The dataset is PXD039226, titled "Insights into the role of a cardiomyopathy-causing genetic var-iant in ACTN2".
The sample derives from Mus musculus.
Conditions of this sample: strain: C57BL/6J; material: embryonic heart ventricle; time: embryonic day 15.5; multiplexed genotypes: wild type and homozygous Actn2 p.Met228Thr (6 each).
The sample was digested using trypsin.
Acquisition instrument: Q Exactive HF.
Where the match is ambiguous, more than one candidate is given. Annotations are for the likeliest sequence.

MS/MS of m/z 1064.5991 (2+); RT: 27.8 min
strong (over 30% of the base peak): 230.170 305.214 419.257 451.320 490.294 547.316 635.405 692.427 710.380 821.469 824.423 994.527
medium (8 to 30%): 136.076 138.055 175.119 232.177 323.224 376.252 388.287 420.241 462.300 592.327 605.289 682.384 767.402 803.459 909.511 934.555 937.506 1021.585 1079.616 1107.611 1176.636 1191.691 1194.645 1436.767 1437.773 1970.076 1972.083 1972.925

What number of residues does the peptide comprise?
16 residues in total.

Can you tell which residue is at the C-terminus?
Lysine [K].

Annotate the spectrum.
y1 +K(tmtpro) = 451.320; y3 +PS = 635.405; y4 +G = 692.427; y5 +E = 821.469; y6 +I = 934.555; y7 +S = 1021.585; y9 +GL = 1191.691; b1 +(tmtpro)-N = 419.257; b2 +A = 490.294; b3 +G = 547.316; b4 +Y = 710.380; b5 +G = 767.402; b6 +G = 824.423; b7 +L = 937.506; b8 +G = 994.527; b9 +L = 1107.611; b10 +S = 1194.645; b12 +IE = 1436.767; y5-H2O = 803.459; b10-H2O = 1176.636; a2 = 462.300; a4 = 682.384; a7 = 909.511; a9 = 1079.616; Y immonium = 136.076; whole tag = 305.214; b12 isotope = 1437.773

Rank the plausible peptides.
(tmtpro)-NAGYGGLGLSIEGPSK(tmtpro)
Estimated probability: 99%
Other candidates: none

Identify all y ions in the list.
y1, y3, y4, y5, y6, y7 and y9.